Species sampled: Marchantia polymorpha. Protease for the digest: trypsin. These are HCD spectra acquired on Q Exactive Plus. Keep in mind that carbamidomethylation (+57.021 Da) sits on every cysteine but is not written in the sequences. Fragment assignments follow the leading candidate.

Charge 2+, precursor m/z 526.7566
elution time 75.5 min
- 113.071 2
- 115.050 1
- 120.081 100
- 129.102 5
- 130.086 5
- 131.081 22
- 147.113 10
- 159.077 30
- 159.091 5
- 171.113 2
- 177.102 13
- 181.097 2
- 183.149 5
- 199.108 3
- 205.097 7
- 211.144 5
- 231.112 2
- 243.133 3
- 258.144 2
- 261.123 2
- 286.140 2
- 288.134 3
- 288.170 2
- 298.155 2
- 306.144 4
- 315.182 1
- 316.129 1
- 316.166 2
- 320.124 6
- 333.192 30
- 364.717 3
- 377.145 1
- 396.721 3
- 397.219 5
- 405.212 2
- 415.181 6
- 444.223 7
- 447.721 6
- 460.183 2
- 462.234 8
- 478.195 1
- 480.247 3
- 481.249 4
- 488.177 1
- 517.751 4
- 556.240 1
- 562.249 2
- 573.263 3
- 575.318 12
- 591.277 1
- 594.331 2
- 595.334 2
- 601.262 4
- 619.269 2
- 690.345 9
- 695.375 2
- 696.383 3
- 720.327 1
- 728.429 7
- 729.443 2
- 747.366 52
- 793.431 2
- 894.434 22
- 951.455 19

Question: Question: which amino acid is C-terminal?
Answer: Lysine [K].

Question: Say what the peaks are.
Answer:
120.081 → F immonium
129.102 → y1-18
130.086 → y1-17
131.081 → a2
147.113 → y1
159.077 → b2
159.091 → W immonium
177.102 → int GF-28
205.097 → int GF
243.133 → int IE
286.140 → int GDI
288.134 → b3-18
306.144 → b3
315.182 → y2-18
316.129 → int EW
316.166 → y2-17
320.124 → int FGD
333.192 → y2
377.145 → int GFGD
415.181 → int GDIE
444.223 → y3-18
447.721 → y7^2
460.183 → b5-18
462.234 → y3
478.195 → b5
517.751 → parent-18^2
573.263 → b6-18
575.318 → y4
591.277 → b6
690.345 → y5
747.366 → y6
894.434 → y7
951.455 → y8

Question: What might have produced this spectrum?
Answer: TGFGDIEWK, near certain, 99%

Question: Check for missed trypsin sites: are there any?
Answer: No missed cleavages.

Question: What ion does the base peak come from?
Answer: You are looking at F immonium at m/z 120.081, which corresponds to the immonium ion of phenylalanine.